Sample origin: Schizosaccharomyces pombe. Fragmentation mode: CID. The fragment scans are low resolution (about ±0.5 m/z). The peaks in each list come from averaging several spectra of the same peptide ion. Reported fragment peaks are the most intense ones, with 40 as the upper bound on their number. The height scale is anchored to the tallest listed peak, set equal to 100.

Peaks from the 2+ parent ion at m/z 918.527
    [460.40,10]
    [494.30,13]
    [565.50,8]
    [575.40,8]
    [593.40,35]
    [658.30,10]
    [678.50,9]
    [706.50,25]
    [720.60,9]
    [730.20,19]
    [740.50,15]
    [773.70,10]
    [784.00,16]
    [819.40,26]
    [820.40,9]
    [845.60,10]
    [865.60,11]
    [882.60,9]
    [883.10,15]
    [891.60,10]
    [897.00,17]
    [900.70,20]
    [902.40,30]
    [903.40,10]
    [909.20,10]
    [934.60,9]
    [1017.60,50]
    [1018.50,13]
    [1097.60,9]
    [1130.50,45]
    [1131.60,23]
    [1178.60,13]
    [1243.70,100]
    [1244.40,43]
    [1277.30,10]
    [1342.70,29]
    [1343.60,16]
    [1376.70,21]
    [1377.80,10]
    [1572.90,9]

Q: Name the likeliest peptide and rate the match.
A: VGLSHVLLDEDVVTIVK
Probability correct: 99%
Runners-up: n/a

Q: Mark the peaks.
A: y4+ 460.40, b5+ 494.30, b6-H2O+ 575.40, b6+ 593.40, y6+ 658.30, a7+ 678.50, b7+ 706.50, y13++ 740.50, y7+ 773.70, y14++ 784.00, b8+ 819.40, b8+ iso1 820.40, b16++ 845.60, y8+ 902.40, y8+ iso1 903.40, b9+ 934.60, y9+ 1017.60, y9+ iso1 1018.50, y10+ 1130.50, y10+ iso1 1131.60, b11+ 1178.60, y11+ 1243.70, y12+ 1342.70, y12+ iso1 1343.60, b13+ 1376.70, b13+ iso1 1377.80, b15-H2O+ 1572.90

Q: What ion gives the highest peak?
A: For m/z 1243.70, the assignment is y11+: the last 11 residues (LLDEDVVTIVK), charge 1+.

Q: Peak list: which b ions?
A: b5, b6, b7, b8, b9, b11, b13 and b16.